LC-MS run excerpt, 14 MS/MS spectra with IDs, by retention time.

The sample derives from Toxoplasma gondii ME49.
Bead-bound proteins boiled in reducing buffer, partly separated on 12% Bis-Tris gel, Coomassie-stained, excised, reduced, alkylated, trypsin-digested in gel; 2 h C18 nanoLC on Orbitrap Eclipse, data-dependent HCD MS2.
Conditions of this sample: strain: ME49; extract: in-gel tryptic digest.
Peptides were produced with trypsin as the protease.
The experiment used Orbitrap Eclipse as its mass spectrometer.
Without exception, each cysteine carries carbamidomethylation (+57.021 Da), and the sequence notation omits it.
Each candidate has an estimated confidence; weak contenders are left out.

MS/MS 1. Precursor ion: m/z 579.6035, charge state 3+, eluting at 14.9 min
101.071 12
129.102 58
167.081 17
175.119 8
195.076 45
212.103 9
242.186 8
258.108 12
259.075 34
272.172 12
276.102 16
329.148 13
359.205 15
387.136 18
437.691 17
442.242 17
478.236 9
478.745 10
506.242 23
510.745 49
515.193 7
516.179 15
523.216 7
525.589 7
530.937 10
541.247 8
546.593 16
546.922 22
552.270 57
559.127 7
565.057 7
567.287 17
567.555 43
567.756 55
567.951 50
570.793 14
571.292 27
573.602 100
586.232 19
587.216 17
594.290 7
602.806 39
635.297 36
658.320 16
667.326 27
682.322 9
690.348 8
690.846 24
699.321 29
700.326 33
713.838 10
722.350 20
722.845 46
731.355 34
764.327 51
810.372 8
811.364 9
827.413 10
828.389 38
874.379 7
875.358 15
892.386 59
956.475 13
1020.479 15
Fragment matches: 175.119 (y1 +R) | 272.172 (y2 +P) | 359.205 (y3 +S) | 506.242 (y4 +M[Oxidation]) | 764.327 (y6 +EE) | 892.386 (y7 +Q) | 1020.479 (y8 +K) | 510.745 (y8++) | 567.287 (y9++ +L) | 602.806 (y10++ +A) | 667.326 (y11++ +E) | 731.355 (y12++ +Q) | 276.102 (b2 +QM[Oxidation]) | 442.242 (y4-CH4SO) | 700.326 (y6-CH4SO) | 874.379 (y7-H2O) | 875.358 (y7-NH3) | 437.691 (y7-H2O++) | 478.745 (y8-CH4SO++) | 594.290 (y10-NH3++) | 658.320 (y11-H2O++) | 722.350 (y12-H2O++) | 722.845 (y12-NH3++) | 212.103 (b2-CH4SO) | 259.075 (b2-NH3) | 387.136 (b3-NH3) | 515.193 (b4-H2O) | 516.179 (b4-NH3) | 586.232 (b5-H2O) | 587.216 (b5-NH3) | 699.321 (b6-H2O) | 827.413 (b7-H2O) | 828.389 (b7-NH3) | 478.236 (b8-H2O++) | 101.071 (a1) | 573.602 (precursor-H2O+++) | 242.186 (int(LK)) | 258.108 (int(QE)) | 329.148 (int(QEA))
Candidates, best first: {"QM[Oxidation]QEALKQEEM[Oxidation]SPR": "99%"}
Chemical formula: C69H117N21O27S2
Calculated mass: 1735.7869 Da
Precursor error: +1.0 ppm
Bonds covered: 11 of 13

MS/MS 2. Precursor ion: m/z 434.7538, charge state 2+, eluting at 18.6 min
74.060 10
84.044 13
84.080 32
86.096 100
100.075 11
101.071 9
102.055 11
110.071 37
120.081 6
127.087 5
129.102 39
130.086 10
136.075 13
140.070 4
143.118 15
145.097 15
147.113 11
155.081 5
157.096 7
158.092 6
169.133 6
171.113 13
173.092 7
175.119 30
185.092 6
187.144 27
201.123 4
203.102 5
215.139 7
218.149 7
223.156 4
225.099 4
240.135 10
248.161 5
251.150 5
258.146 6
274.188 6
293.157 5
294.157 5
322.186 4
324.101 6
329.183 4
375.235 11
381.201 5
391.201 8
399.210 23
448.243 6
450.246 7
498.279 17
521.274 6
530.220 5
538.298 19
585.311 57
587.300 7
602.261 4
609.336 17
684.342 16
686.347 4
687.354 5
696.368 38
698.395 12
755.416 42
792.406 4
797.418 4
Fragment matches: 175.119 (y1 +R) | 399.210 (y3 +SH) | 498.279 (y4 +V) | 585.311 (y5 +S) | 293.157 (y5++) | 698.395 (y6 +L) | 755.416 (y7 +G) | 171.113 (b2 +LG) | 158.092 (y1-NH3) | 381.201 (y3-H2O) | 143.118 (a2) | 201.123 (int(LS)) | 225.099 (int(SH)) | 240.135 (int(GLS-H2O)) | 258.146 (int(GLS)) | 86.096 (imm L/I) | 110.071 (imm H)
Candidates, best first: {"LGLSVSHR": "99%"}
Chemical formula: C37H65N13O11
Calculated mass: 867.4926 Da
Precursor error: +0.5 ppm
Bonds covered: 6 of 7

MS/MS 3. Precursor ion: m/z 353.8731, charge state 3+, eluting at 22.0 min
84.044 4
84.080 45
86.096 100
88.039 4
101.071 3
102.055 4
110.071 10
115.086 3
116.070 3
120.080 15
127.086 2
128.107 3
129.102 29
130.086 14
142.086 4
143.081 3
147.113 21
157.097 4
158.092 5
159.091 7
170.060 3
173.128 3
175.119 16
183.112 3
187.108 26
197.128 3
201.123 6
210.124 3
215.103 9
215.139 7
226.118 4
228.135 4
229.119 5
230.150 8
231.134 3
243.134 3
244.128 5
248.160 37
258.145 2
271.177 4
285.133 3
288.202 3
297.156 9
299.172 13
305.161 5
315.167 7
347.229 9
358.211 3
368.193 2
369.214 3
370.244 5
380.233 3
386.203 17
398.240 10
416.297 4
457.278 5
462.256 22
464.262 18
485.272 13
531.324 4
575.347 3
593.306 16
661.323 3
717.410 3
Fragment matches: 147.113 (y1 +K) | 248.160 (y2 +T) | 347.229 (y3 +V) | 462.256 (y4 +D) | 244.128 (b2 +DK) | 315.167 (b3 +A) | 386.203 (b4 +A) | 485.272 (b5 +V) | 129.102 (y1-H2O) | 130.086 (y1-NH3) | 230.150 (y2-H2O) | 231.134 (y2-NH3) | 116.070 (y2-NH3++) | 226.118 (b2-H2O) | 297.156 (b3-H2O) | 368.193 (b4-H2O) | 88.039 (a1) | 358.211 (a4) | 457.278 (a5) | 115.086 (int(AA-CO)) | 143.081 (int(AA)) | 173.128 (int(VT-CO)) | 183.112 (int(VT-H2O)) | 187.108 (int(DV-CO)) | 201.123 (int(VT)) | 215.103 (int(DV)) | 229.119 (int(ID)) | 271.177 (int(KAA)) | 370.244 (int(KAAV)) | 84.080 (imm K-NH3) | 86.096 (imm L/I)
Candidates, best first: {"DKAAVIDVTK": "99%"}
Chemical formula: C46H82N12O16
Calculated mass: 1058.5972 Da
Precursor error: +0.3 ppm
Bonds covered: 8 of 9

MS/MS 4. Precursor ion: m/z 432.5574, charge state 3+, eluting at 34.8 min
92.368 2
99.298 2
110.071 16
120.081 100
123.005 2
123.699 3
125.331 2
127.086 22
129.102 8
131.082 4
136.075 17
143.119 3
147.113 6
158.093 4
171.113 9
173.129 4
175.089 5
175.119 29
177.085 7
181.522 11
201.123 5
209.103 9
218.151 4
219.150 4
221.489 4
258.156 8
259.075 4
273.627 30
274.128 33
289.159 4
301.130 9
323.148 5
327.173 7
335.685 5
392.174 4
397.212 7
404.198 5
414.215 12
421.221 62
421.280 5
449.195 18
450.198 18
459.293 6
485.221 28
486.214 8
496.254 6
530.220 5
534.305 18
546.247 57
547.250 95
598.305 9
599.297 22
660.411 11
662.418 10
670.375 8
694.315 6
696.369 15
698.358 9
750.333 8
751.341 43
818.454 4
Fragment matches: 175.119 (y1 +R) | 485.221 (y3 +YM[Oxidation]) | 598.305 (y4 +L) | 414.215 (b3 +LYH) | 599.297 (b5 +AN) | 698.358 (b6 +V) | 158.093 (y1-NH3) | 258.156 (y2-CH4SO) | 421.221 (y3-CH4SO) | 534.305 (y4-CH4SO) | 818.454 (y7-CH4SO) | 110.071 (imm H) | 136.075 (imm Y)
Candidates, best first: {"LYHANVLYM[Oxidation]R": "99%"}
Chemical formula: C59H90N16O15S
Calculated mass: 1294.6492 Da
Precursor error: +0.9 ppm
Bonds covered: 5 of 9
Likely also present: LGFPGCGR (2+), giving 171.113 (b2) | 392.174 (y3) | 449.195 (y4) | 546.247 (y5) | 750.333 (y7)

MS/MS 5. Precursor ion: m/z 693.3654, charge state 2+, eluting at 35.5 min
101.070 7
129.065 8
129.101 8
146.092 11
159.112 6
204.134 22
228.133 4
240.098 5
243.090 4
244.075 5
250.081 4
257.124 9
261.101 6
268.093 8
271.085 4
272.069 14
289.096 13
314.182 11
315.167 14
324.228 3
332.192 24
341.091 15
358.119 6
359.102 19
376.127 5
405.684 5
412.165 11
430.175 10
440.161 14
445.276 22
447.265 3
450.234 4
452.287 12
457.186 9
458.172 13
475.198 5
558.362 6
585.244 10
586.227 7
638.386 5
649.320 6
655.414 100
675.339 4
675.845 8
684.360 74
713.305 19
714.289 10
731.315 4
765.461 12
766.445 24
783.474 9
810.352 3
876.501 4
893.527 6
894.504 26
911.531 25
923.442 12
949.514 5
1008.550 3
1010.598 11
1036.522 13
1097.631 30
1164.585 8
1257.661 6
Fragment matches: 204.134 (y2 +GK) | 332.192 (y3 +Q) | 445.276 (y4 +L) | 558.362 (y5 +L) | 655.414 (y6 +P) | 783.474 (y7 +Q) | 911.531 (y8 +Q) | 1010.598 (y9 +V) | 1097.631 (y10 +S) | 1257.661 (y11 +C) | 289.096 (b2 +QC) | 376.127 (b3 +S) | 475.198 (b4 +V) | 731.315 (b6 +QQ) | 129.101 (y1-H2O) | 314.182 (y3-H2O) | 315.167 (y3-NH3) | 638.386 (y6-NH3) | 766.445 (y7-NH3) | 894.504 (y8-NH3) | 271.085 (b2-H2O) | 272.069 (b2-NH3) | 358.119 (b3-H2O) | 359.102 (b3-NH3) | 457.186 (b4-H2O) | 458.172 (b4-NH3) | 585.244 (b5-H2O) | 586.227 (b5-NH3) | 713.305 (b6-H2O) | 714.289 (b6-NH3) | 810.352 (b7-H2O) | 923.442 (b8-H2O) | 1036.522 (b9-H2O) | 1164.585 (b10-H2O) | 101.070 (a1) | 261.101 (a2) | 684.360 (precursor-H2O++) | 228.133 (int(VQ)) | 257.124 (int(QQ)) | 324.228 (int(PLL)) | 452.287 (int(QPLL))
Candidates, best first: {"QCSVQQPLLQGK": "99%"}
Chemical formula: C58H100N18O19S
Calculated mass: 1384.7133 Da
Precursor error: +2.1 ppm
Bonds covered: 10 of 11

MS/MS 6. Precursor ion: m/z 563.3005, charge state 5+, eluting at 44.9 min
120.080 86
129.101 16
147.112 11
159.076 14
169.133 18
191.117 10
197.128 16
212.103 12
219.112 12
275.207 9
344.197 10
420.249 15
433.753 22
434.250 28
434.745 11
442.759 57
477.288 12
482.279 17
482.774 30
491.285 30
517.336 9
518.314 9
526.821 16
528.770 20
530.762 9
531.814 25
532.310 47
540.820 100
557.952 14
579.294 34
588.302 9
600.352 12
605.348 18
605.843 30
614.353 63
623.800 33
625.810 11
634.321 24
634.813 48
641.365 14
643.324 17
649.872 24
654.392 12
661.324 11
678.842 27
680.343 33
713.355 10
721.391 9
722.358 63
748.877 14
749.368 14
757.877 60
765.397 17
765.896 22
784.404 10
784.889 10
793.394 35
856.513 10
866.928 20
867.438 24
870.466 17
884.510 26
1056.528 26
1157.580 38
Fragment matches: 147.112 (y1 +K) | 275.207 (y2 +K) | 517.336 (y4 +EL) | 654.392 (y5 +H) | 870.466 (y7 +SE) | 1056.528 (y9 +GE) | 528.770 (y9++) | 1157.580 (y10 +T) | 579.294 (y10++) | 643.324 (y11++ +Q) | 678.842 (y12++ +A) | 722.358 (y13++ +S) | 757.877 (y14++ +A) | 793.394 (y15++ +A) | 866.928 (y16++ +F) | 884.510 (b8) | 442.759 (b8++) | 491.285 (b9++ +P) | 540.820 (b10++ +V) | 614.353 (b11++ +F) | 649.872 (b12++ +A) | 129.101 (y1-H2O) | 634.321 (y11-H2O++) | 634.813 (y11-NH3++) | 713.355 (y13-H2O++) | 748.877 (y14-H2O++) | 749.368 (y14-NH3++) | 120.080 (b2-H2O++) | 433.753 (b8-H2O++) | 434.250 (b8-NH3++) | 482.279 (b9-H2O++) | 482.774 (b9-NH3++) | 531.814 (b10-H2O++) | 532.310 (b10-NH3++) | 605.348 (b11-H2O++) | 605.843 (b11-NH3++) | 641.365 (b12-NH3++) | 856.513 (a8) | 159.076 (int(AS)) | 169.133 (int(VP-CO)) | 191.117 (int(FA-CO)) | 197.128 (int(VP)) | 219.112 (int(FA)) | 344.197 (int(FVP))
Candidates, best first: {"QKRPAGFVPVFAASAQTGESEHELKK": "99%"}
Chemical formula: C125H198N36O38
Calculated mass: 2811.4668 Da
Precursor error: -0.2 ppm
Bonds covered: 15 of 25

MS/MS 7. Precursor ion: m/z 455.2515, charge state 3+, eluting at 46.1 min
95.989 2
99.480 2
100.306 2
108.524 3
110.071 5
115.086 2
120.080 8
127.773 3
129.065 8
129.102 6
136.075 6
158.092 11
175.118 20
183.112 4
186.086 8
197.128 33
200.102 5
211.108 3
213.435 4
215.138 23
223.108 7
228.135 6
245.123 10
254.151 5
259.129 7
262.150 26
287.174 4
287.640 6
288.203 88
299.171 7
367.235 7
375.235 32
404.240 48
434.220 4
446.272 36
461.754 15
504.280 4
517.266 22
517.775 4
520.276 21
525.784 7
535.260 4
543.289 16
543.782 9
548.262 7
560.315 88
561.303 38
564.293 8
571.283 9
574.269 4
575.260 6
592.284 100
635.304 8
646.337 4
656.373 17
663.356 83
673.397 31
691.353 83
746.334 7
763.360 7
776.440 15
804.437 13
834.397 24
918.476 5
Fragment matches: 175.118 (y1 +R) | 262.150 (y2 +S) | 375.235 (y3 +I) | 446.272 (y4 +A) | 560.315 (y5 +N) | 673.397 (y6 +L) | 434.220 (b3 +RNY) | 535.260 (b4 +T) | 592.284 (b5 +G) | 691.353 (b6 +V) | 804.437 (b7 +L) | 918.476 (b8 +N) | 158.092 (y1-NH3) | 245.123 (y2-NH3) | 543.289 (y5-NH3) | 656.373 (y6-NH3) | 259.129 (b4-H2O++) | 574.269 (b5-H2O) | 575.260 (b5-NH3) | 287.640 (b5-H2O++) | 663.356 (a6) | 776.440 (a7) | 186.086 (int(NA)) | 228.135 (int(LN)) | 299.171 (int(LNA)) | 136.075 (imm Y)
Candidates, best first: {"RNYTGVLNAISR": "99%"}
Chemical formula: C58H98N20O18
Calculated mass: 1362.7368 Da
Precursor error: -3.0 ppm
Bonds covered: 9 of 11

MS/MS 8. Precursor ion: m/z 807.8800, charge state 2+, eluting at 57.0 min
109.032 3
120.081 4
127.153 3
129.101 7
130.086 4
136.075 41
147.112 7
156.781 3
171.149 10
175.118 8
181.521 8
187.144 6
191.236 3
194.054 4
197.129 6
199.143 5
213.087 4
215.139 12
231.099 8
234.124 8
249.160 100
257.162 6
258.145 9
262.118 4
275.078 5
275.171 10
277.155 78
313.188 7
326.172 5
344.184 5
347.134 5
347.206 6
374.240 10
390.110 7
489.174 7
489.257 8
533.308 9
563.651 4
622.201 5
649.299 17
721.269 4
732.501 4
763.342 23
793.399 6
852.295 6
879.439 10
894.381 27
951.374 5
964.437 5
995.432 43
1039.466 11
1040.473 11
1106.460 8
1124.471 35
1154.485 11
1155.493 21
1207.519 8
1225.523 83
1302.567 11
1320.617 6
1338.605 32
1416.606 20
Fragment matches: 147.112 (y1 +K) | 275.171 (y2 +Q) | 374.240 (y3 +V) | 649.299 (y5 +CD) | 763.342 (y6 +N) | 894.381 (y7 +M) | 995.432 (y8 +T) | 1124.471 (y9 +E) | 1225.523 (y10 +T) | 1338.605 (y11 +I) | 277.155 (b2 +LY) | 129.101 (y1-H2O) | 130.086 (y1-NH3) | 257.162 (y2-H2O) | 258.145 (y2-NH3) | 1106.460 (y9-H2O) | 1207.519 (y10-H2O) | 249.160 (a2) | 187.144 (int(IT-CO)) | 197.129 (int(IT-H2O)) | 213.087 (int(TE-H2O)) | 215.139 (int(IT)) | 231.099 (int(TE)) | 326.172 (int(ITE-H2O)) | 344.184 (int(ITE)) | 390.110 (int(NCD)) | 489.174 (int(NCDV)) | 136.075 (imm Y)
Candidates, best first: {"LYITETMNCDVQK": "99%"}
Chemical formula: C68H111N17O24S2
Calculated mass: 1613.7429 Da
Precursor error: +1.6 ppm
Bonds covered: 10 of 12

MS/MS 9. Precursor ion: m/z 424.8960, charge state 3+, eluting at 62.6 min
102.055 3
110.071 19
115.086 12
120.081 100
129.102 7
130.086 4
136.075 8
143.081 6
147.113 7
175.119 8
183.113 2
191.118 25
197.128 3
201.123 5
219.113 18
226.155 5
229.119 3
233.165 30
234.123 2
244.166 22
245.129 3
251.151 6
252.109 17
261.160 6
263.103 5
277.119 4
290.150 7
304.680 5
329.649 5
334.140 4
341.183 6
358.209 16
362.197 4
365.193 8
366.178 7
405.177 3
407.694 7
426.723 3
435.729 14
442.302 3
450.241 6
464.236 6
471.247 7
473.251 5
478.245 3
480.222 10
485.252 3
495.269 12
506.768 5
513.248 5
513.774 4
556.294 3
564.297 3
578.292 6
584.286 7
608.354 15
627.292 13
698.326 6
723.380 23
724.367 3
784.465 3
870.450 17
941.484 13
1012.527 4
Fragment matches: 147.113 (y1 +K) | 244.166 (y2 +P) | 358.209 (y3 +N) | 495.269 (y4 +H) | 608.354 (y5 +L) | 304.680 (y5++) | 723.380 (y6 +D) | 362.197 (y6++) | 870.450 (y7 +F) | 435.729 (y7++) | 941.484 (y8 +A) | 471.247 (y8++) | 1012.527 (y9 +A) | 506.768 (y9++) | 261.160 (b2 +LF) | 129.102 (y1-H2O) | 130.086 (y1-NH3) | 226.155 (y2-H2O) | 341.183 (y3-NH3) | 478.245 (y4-NH3) | 426.723 (y7-H2O++) | 233.165 (a2) | 115.086 (int(AA-CO)) | 143.081 (int(AA)) | 191.118 (int(FA-CO)) | 201.123 (int(DL-CO)) | 219.113 (int(FA)) | 229.119 (int(DL)) | 251.151 (int(LH)) | 252.109 (int(HN)) | 263.103 (int(FD)) | 290.150 (int(FAA)) | 334.140 (int(AFD)) | 365.193 (int(LHN)) | 366.178 (int(DLH)) | 405.177 (int(AAFD)) | 480.222 (int(DLHN)) | 513.248 (int(FDLH)) | 110.071 (imm H) | 120.081 (imm F)
Candidates, best first: {"LFAAFDLHNPK": "99%"}
Chemical formula: C61H89N15O15
Calculated mass: 1271.6663 Da
Precursor error: -0.1 ppm
Bonds covered: 9 of 10

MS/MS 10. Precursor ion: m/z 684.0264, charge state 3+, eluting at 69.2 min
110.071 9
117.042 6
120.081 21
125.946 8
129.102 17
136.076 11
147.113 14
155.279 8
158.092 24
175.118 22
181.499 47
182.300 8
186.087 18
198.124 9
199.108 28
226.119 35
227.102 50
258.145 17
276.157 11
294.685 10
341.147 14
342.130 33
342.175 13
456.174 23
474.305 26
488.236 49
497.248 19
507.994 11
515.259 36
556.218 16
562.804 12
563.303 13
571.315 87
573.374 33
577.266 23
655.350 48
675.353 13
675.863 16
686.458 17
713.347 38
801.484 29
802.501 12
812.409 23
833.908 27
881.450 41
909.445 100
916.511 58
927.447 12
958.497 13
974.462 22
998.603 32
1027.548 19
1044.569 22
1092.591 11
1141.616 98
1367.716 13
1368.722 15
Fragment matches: 175.118 (y1 +R) | 474.305 (y4 +SVL) | 573.374 (y5 +V) | 686.458 (y6 +I) | 801.484 (y7 +D) | 916.511 (y8 +D) | 1044.569 (y9 +Q) | 1141.616 (y10 +P) | 571.315 (y10++) | 1367.716 (y12 +PE) | 515.259 (b5) | 342.175 (b7++ +PA) | 909.445 (b9 +PE) | 158.092 (y1-NH3) | 1027.548 (y9-NH3) | 562.804 (y10-NH3++) | 675.353 (y12-H2O++) | 497.248 (b5-H2O) | 881.450 (a9) | 198.124 (int(PQ-CO)) | 199.108 (int(TP)) | 226.119 (int(PQ)) | 227.102 (int(PE)) | 341.147 (int(PQD)) | 456.174 (int(PQDD)) | 563.303 (y10-NH3++ isotope) | 1368.722 (y12 isotope)
Candidates, best first: {"RGEATPAPEPQDDIVSVLR": "99%"}
Chemical formula: C87H144N26O31
Calculated mass: 2049.0491 Da
Precursor error: +4.0 ppm
Bonds covered: 10 of 18

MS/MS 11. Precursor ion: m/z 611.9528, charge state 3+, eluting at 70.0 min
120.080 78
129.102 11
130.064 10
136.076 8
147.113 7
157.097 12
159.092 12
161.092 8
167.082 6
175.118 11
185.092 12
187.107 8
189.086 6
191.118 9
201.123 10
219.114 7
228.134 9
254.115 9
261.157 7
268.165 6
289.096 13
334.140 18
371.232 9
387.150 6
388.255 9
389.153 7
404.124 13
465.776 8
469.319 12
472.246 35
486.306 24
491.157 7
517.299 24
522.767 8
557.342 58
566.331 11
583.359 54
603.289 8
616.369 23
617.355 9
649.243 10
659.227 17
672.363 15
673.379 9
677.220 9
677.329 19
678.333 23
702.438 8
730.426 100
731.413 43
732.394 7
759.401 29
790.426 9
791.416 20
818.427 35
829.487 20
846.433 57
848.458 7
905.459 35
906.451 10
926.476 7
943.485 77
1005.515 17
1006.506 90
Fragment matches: 175.118 (y1 +R) | 486.306 (y4 +PTI) | 557.342 (y5 +A) | 672.363 (y6 +D) | 759.401 (y7 +S) | 846.433 (y8 +S) | 943.485 (y9 +P) | 472.246 (y9++) | 522.767 (y10++ +T) | 289.096 (b2 +CQ) | 404.124 (b3 +D) | 491.157 (b4 +S) | 659.227 (b5-H2O) | 387.150 (int(PSSD)) | 159.092 (imm W)
Candidates, best first: {"CQDSWLTPSSDAPTIR": "99%"}
Chemical formula: C77H120N22O28S
Calculated mass: 1832.8363 Da
Precursor error: +0.1 ppm
Bonds covered: 11 of 15
Likely also present: KGVAINFVTSSDVEQLK (3+), giving 147.113 (y1) | 388.255 (y3) | 517.299 (y4) | 583.359 (b6) | 616.369 (y5) | 730.426 (b7) | 818.427 (y7) | 905.459 (y8) | 1006.506 (y9)

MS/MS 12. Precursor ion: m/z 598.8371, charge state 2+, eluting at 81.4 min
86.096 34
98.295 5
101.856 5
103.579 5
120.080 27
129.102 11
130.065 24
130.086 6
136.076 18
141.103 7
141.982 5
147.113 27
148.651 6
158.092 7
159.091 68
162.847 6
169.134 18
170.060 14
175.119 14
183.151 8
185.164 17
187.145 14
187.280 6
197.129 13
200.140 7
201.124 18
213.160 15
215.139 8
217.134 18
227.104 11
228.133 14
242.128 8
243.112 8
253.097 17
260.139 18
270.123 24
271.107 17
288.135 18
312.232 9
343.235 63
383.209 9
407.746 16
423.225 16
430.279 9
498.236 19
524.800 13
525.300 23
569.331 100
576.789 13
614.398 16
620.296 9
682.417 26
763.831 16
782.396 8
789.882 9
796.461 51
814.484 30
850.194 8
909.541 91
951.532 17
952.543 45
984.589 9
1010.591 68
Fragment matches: 147.113 (y1 +K) | 343.235 (y3 +PV) | 569.331 (y5 +PE) | 682.417 (y6 +L) | 796.461 (y7 +N) | 909.541 (y8 +L) | 1010.591 (y9 +T) | 288.135 (b2 +WT) | 129.102 (y1-H2O) | 130.086 (y1-NH3) | 270.123 (b2-H2O) | 383.209 (b3-H2O) | 498.236 (b4-NH3) | 260.139 (a2) | 169.134 (int(PV-CO)) | 187.145 (int(TL-CO)) | 197.129 (int(PV)) | 200.140 (int(LN-CO)) | 215.139 (int(TL)) | 227.104 (int(PE)) | 228.133 (int(LN)) | 423.225 (int(PEPV)) | 86.096 (imm L/I) | 159.091 (imm W)
Candidates, best first: {"WTLNLPEPVK": "99%"}
Chemical formula: C57H89N13O15
Calculated mass: 1195.6601 Da
Precursor error: -0.4 ppm
Bonds covered: 7 of 9

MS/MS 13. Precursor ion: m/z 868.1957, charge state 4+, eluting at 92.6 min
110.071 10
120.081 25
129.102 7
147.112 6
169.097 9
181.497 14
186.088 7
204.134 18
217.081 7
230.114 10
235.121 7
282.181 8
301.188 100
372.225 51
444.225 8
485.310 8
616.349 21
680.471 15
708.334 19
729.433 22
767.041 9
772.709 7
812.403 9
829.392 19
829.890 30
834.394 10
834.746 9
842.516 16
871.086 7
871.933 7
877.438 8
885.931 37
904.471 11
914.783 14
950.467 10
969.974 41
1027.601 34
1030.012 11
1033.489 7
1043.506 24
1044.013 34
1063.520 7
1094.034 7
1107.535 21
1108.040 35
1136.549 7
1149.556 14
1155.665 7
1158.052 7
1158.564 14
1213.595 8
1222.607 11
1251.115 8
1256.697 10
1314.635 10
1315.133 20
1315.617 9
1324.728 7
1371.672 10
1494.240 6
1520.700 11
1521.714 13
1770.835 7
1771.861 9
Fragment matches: 147.112 (y1 +K) | 204.134 (y2 +G) | 301.188 (y3 +P) | 372.225 (y4 +A) | 485.310 (y5 +I) | 616.349 (y6 +M) | 729.433 (y7 +L) | 842.516 (y8 +L) | 1027.601 (y10 +GQ) | 1155.665 (y11 +Q) | 1256.697 (y12 +T) | 217.081 (b2 +SE) | 708.334 (b7) | 1033.489 (b10 +PVE) | 1520.700 (b14) | 829.392 (b15++ +H) | 1770.835 (b16 +L) | 885.931 (b16++) | 969.974 (b18++ +PA) | 1043.506 (b19++ +F) | 1107.535 (b20++ +Q) | 1158.052 (b21++ +T) | 1314.635 (b24++ +QGQ) | 129.102 (y1-H2O) | 1149.556 (b21-NH3++) | 1213.595 (b22-NH3++) | 169.097 (int(PA)) | 186.088 (int(QG)) | 230.114 (int(QT)) | 235.121 (int(PH)) | 282.181 (int(LPA)) | 444.225 (int(PAFQ)) | 110.071 (imm H) | 120.081 (imm F) | 829.890 (b15++ isotope) | 1044.013 (b19++ isotope) | 1108.040 (b20++ isotope) | 1315.133 (b24++ isotope) | 1521.714 (b14 isotope)
Candidates, best first: {"SEVPHGTPVECEVVHLPAFQTQGQLLMIAPGK": "99%"}
Chemical formula: C154H245N41O46S2
Calculated mass: 3468.7534 Da
Precursor error: +0.1 ppm
Bonds covered: 19 of 31

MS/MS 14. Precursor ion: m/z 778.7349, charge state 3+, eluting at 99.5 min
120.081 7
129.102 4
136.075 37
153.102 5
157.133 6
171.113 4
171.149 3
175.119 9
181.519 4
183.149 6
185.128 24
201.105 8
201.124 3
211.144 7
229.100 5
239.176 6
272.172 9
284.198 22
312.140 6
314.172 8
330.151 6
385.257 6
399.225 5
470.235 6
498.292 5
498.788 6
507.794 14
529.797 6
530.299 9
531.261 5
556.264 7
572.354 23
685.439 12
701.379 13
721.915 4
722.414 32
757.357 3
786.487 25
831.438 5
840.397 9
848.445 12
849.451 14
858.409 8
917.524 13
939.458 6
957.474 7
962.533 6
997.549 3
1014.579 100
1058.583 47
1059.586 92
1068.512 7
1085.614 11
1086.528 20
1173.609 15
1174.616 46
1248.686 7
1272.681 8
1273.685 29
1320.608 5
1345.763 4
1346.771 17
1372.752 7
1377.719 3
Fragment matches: 175.119 (y1 +R) | 572.354 (y5) | 685.439 (y6 +L) | 786.487 (y7 +T) | 917.524 (y8 +M) | 1014.579 (y9 +P) | 507.794 (y9++) | 1085.614 (y10 +A) | 1248.686 (y11 +Y) | 1377.719 (y12 +E) | 171.113 (b2 +LG) | 531.261 (b5 +VCT) | 757.357 (b7 +PE) | 858.409 (b8 +T) | 957.474 (b9 +V) | 1086.528 (b10 +E) | 1320.608 (b12 +YA) | 997.549 (y9-NH3) | 498.788 (y9-H2O++) | 153.102 (b2-H2O) | 840.397 (b8-H2O) | 939.458 (b9-H2O) | 1068.512 (b10-H2O) | 312.140 (int(PMT-H2O)) | 330.151 (int(PMT)) | 556.264 (int(PETVE)) | 136.075 (imm Y)
Candidates, best first: {"LGVCTPETVEYAPMTLGQVLR": "99%"}
Chemical formula: C102H168N26O32S2
Calculated mass: 2333.1759 Da
Precursor error: +3.0 ppm
Bonds covered: 13 of 20